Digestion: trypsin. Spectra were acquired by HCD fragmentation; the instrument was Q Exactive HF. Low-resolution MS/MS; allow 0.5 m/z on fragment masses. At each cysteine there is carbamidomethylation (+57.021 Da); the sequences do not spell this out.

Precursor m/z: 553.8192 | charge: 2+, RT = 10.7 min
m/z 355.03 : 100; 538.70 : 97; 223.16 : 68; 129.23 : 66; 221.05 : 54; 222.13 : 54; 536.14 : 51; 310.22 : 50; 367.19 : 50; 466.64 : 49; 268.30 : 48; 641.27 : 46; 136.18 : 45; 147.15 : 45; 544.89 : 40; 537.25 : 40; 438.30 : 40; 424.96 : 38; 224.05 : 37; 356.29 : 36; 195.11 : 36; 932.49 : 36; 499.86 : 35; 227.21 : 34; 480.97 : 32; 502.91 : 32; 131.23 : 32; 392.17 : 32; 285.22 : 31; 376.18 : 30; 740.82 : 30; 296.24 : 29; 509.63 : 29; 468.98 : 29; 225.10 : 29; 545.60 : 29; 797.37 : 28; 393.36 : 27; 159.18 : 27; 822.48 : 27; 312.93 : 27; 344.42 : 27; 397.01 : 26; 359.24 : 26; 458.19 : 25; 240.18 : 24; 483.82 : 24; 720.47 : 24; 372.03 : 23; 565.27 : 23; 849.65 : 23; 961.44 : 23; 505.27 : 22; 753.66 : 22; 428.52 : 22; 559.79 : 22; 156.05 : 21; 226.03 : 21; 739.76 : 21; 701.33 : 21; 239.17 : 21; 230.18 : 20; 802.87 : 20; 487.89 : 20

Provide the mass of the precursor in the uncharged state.
1105.624 Da; that is (m/z − 1.00728) times 2.

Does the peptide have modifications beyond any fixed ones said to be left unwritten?
None to report.

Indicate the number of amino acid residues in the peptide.
10 residues long.

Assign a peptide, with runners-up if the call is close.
{"KRPTSAVGYK": 0.99}

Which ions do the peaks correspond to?
imm(Y) 136.18
y1 147.15
b2 285.22
y2 310.22
y6++ 312.93
y3 367.19
b9++ or y9-H2O++ 480.97
prec-H2O++ 544.89
b6 641.27
b8 797.37
y8 822.48

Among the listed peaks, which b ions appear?
b2, b6 and b8.

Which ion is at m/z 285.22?
It is b2 at m/z 285.22: the first 2 residues (KR), charge 1+.

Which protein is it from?
Kinesin-like protein KIF3C (KIF3C, O14782), residues 676 to 685.